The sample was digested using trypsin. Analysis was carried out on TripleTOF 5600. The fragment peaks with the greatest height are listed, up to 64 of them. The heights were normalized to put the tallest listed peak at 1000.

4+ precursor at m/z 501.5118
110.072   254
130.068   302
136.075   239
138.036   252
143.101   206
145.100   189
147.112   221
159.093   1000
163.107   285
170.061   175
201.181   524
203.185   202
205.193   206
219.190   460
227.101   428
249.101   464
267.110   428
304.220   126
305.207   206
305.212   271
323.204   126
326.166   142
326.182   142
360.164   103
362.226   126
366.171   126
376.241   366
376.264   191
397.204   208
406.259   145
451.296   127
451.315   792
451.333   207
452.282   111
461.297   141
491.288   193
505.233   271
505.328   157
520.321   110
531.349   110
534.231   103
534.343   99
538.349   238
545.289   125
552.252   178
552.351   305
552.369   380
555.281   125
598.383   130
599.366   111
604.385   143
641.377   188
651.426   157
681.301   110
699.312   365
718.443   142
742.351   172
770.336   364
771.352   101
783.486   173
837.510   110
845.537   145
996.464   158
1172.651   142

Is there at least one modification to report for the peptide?
Yes, report an iTRAQ 8-plex tag on K15.

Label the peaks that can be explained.
451.32 (y(1) +K(itraq8)); 552.37 (y(2) +T); 651.43 (y(3) +V); 837.51 (y(4) +W); 267.11 (b(2) +EH); 366.17 (b(3) +V); 552.25 (b(5) +EG); 699.31 (b(6) +F); 770.34 (b(7) +A); 996.46 (b(9) +PE); 534.34 (y(2)-18); 249.10 (b(2)-18); 534.23 (b(5)-18); 681.30 (b(6)-18); 742.35 (a(7)); 326.17 (int. PEV); 397.20 (int. APEV); 110.07 (imm H); 159.09 (imm W); 305.21 (tag ion); 771.35 (b(7)+i)

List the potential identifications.
#1 EHVEGFAPEVAWVTK(itraq8)	0.99

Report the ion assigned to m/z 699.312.
At m/z 699.312: b(6), corresponding to the first 6 residues (EHVEGF), charge 1+.